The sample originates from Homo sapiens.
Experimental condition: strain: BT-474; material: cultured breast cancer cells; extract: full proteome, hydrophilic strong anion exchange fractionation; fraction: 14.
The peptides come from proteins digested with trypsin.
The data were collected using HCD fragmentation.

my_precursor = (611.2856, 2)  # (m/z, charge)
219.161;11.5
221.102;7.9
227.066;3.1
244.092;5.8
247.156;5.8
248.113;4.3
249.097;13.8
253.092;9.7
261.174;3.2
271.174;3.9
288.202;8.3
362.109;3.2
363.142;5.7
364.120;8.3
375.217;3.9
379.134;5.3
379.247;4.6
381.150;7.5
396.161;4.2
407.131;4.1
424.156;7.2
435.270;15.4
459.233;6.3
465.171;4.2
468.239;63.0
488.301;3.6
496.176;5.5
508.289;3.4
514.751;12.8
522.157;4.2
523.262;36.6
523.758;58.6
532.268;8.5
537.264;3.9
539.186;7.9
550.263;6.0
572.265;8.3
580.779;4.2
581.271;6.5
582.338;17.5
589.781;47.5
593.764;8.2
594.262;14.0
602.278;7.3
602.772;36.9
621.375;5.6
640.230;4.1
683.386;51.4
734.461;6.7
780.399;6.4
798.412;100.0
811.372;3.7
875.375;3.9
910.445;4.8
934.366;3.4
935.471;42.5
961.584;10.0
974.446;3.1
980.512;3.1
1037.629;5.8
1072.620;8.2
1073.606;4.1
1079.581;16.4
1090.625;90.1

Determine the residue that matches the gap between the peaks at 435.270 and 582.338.
A residue mass of 147.068, that of phenylalanine (F), matches the observed gap of 147.068.

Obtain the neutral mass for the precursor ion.
1220.557 Da = 2 × (m/z − 1.00728).

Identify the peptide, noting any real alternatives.
(+43.01)-DQHDTFFLR (confidence 99%)

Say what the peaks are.
253.09 (HD internal), 271.17 (y2-NH3), 288.20 (y2), 381.15 (QHD internal), 396.16 (a3), 407.13 (b3-NH3), 424.16 (b3), 435.27 (y3), 459.23 (y7-H2O^2+), 468.24 (y7^2+), 522.16 (b4-NH3), 523.26 (y8-H2O^2+), 523.76 (y8-NH3^2+), 532.27 (y8^2+), 539.19 (b4), 582.34 (y4), 602.28 (precursor-H2O^2+), 602.77 (precursor-NH3^2+), 640.23 (b5), 683.39 (y5), 780.40 (y6-H2O), 798.41 (y6), 934.37 (b7), 935.47 (y7)